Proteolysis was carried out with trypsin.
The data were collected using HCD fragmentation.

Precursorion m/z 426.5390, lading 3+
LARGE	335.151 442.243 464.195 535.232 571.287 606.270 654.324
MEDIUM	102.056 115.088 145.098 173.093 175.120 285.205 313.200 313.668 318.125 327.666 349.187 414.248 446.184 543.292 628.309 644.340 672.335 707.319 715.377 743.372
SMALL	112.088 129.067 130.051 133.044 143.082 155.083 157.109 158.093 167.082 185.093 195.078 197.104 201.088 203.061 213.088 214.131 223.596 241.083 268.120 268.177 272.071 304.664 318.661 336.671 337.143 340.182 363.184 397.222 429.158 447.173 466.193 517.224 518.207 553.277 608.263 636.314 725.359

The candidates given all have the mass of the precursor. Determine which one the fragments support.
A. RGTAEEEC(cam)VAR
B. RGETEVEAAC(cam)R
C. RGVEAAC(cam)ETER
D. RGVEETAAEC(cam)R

D, peptide RGVEETAAEC(cam)R. A count of matched b and y ions gives 3 for A, 6 for B, 4 for C and 14 for D.

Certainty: 99%
Matched peaks: 175.120 y1, 335.151 y2, 464.195 y3, 535.232 y4, 268.120 y4++, 606.270 y5, 707.319 y6, 214.131 b2, 313.200 b3, 442.243 b4, 571.287 b5, 672.335 b6, 336.671 b6++, 743.372 b7, 157.109 y1-H2O, 158.093 y1-NH3, 318.125 y2-NH3, 446.184 y3-H2O, 223.596 y3-H2O++, 517.224 y4-H2O, 518.207 y4-NH3, 197.104 b2-NH3, 553.277 b5-H2O, 654.324 b6-H2O, 327.666 b6-H2O++, 725.359 b7-H2O, 363.184 b7-H2O++, 285.205 a3, 414.248 a4, 543.292 a5, 644.340 a6, 715.377 a7, 115.088 internal AA-CO, 143.082 internal AA, 145.098 internal TA-CO, 155.083 internal TA-H2O, 173.093 internal TA, 201.088 internal AE, 102.056 Imm-E, 112.088 Imm-R-NH3, 133.044 Imm-C(cam)